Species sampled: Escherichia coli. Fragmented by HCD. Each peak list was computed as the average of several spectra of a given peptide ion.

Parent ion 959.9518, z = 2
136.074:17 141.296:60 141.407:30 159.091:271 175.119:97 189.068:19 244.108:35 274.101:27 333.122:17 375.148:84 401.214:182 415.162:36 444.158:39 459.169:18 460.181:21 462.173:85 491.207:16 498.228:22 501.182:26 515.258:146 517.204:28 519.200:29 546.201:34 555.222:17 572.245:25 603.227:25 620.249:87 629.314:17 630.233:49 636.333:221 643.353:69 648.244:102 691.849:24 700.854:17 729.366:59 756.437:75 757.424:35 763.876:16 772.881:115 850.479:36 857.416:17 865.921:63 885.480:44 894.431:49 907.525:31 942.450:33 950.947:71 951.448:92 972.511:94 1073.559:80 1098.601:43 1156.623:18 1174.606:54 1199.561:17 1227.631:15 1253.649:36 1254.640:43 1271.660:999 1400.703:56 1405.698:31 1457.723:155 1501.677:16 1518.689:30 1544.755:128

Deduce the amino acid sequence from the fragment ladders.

The 2+ precursor at m/z 959.9518 corresponds to a neutral mass of 1917.889 Da.

y ions read from the C-terminal end; the starting point is water plus a proton (19.018):
y1 175.119: +156.101 = R
y3 401.214: +226.095 = a mass that would fit E + P
y4 515.258: +114.044 = N
y5 643.353: +128.095 = K
y6 756.437: +113.084 = L/I
y7 885.480: +129.043 = E
y8 972.511: +87.031 = S
y9 1073.559: +101.048 = T
y10 1174.606: +101.047 = T
y11 1271.660: +97.054 = P
y12 1400.703: +129.043 = E
y13 1457.723: +57.020 = G
y14 1544.755: +87.032 = S
From the last y ion to the whole peptide (MH+): 374.14 = residues not identified by this step

b ladder (N-terminus first), start = proton (1.007):
b2 189.068: +188.061 = a mass that would fit G + M, or S + T
b3 375.148: +186.080 = W
b5 519.200: +144.052 = a mass that would fit G + S
b6 648.244: +129.044 = E
b(n) 1518.689: +870.445 = residues not identified by this step
Subtracting water and the last b ion from MH+: 382.20 = residues not identified by this step

What the steps support is <188.061>WSGEPTTSELKN<226.095>R; they leave the rest open. L is written for L/I.

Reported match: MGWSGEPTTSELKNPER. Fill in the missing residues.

MG weighs 188.062, for the gap of 188.061.
PE weighs 226.095, for the gap of 226.095.
Peptide mass: 1917.889 Da (calculated).

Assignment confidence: firm
Marked peaks: Imm-W (159.09), y1 (175.12), b2 (189.07), internal GW (244.11), internal SGE (274.10), b3 (375.15), y3 (401.21), internal WSGE (460.18), a5 (491.21), y4-NH3 (498.23), y4 (515.26), b5 (519.20), a6 (620.25), internal PTTSEL (629.31), b6-H2O (630.23), y11²⁺ (636.33), y5 (643.35), b6 (648.24), y12-H2O²⁺ (691.85), y12²⁺ (700.85), y13²⁺ (729.37), y6 (756.44), y14-H2O²⁺ (763.88), y14²⁺ (772.88), y15²⁺ (865.92), y7 (885.48), y16²⁺ (894.43), precursor-H2O²⁺ (950.95), precursor-H2O²⁺ isotope (951.45), y8 (972.51), y9 (1073.56), y10 (1174.61), y11-H2O (1253.65), y11-NH3 (1254.64), y11 (1271.66), y12 (1400.70), y13 (1457.72), b14 (1518.69), y14 (1544.76)